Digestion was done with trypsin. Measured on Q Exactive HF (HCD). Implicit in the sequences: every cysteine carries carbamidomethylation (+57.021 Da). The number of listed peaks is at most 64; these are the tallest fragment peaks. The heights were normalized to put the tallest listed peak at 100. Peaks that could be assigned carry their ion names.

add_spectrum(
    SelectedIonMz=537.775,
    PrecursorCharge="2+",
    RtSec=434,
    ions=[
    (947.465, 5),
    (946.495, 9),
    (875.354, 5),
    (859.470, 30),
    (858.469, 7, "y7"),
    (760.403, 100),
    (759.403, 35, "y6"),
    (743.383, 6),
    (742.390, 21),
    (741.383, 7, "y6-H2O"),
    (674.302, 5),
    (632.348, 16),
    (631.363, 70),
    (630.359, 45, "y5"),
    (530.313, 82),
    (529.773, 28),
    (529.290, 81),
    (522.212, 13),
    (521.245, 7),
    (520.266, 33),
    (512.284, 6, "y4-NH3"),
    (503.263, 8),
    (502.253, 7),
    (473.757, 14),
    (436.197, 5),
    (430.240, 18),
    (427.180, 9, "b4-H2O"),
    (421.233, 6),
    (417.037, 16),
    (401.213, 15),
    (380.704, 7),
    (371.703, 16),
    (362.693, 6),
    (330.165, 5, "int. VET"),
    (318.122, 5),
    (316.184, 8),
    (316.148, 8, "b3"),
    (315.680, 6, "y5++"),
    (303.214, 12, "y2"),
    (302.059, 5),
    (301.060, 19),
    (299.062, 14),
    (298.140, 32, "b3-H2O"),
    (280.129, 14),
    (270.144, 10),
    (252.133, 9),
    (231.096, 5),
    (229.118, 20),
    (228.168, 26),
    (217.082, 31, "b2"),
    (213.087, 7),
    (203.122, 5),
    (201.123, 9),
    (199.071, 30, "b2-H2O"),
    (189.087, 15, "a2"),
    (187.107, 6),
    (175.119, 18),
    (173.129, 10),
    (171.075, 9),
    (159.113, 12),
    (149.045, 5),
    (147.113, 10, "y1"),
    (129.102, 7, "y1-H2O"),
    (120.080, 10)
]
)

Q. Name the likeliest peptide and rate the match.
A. ESVETPERK
Chance of being right: 0.99